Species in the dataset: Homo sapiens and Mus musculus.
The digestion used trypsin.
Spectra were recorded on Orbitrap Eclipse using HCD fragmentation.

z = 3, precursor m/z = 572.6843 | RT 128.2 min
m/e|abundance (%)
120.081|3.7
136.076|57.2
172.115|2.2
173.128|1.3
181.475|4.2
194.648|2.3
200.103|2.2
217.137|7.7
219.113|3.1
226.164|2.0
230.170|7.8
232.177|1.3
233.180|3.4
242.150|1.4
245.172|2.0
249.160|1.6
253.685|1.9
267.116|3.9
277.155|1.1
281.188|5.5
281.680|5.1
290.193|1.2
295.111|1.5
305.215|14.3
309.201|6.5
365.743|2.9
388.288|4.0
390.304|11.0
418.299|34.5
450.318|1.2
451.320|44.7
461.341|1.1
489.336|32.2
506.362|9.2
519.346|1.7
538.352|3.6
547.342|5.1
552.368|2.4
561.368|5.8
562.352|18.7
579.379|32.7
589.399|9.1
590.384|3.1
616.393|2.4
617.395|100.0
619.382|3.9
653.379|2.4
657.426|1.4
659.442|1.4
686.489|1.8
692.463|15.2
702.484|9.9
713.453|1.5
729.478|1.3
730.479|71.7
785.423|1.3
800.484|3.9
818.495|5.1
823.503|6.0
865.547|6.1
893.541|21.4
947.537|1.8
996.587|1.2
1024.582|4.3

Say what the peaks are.
451.320 = y1 +K[TMTpro], 226.164 = y1(2+), 579.379 = y2 +Q, 290.193 = y2(2+), 692.463 = y3 +I, 823.503 = y4 +M, 418.299 = b1 +[TMTpro]-I, 489.336 = b2 +A, 617.395 = b3 +Q, 730.479 = b4 +L, 893.541 = b5 +Y, 1024.582 = b6 +M, 561.368 = y2-H2O, 562.352 = y2-NH3, 281.680 = y2-NH3(2+), 713.453 = b4-NH3, 390.304 = a1, 461.341 = a2, 589.399 = a3, 702.484 = a4, 865.547 = a5, 996.587 = a6, 200.103 = int. AQ, 242.150 = int. QL, 249.160 = int. LY-CO, 267.116 = int. YM-CO, 277.155 = int. LY, 295.111 = int. YM, 136.076 = immonium Y, 305.215 = tag ion

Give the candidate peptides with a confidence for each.
[TMTpro]-IAQLYMIQK[TMTpro] 0.99

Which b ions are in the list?
b1, b2, b3, b4, b5 and b6.

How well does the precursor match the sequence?
The deviation from the calculated m/z of 572.6840 is +0.6 ppm.

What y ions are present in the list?
y1, y2, y3 and y4.

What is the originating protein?
Membrane-associated phosphatidylinositol transfer protein 2 (PITPNM2, Q9BZ72, Homo sapiens), residues 19 to 27; the same sequence is also encoded elsewhere (other genes: 1).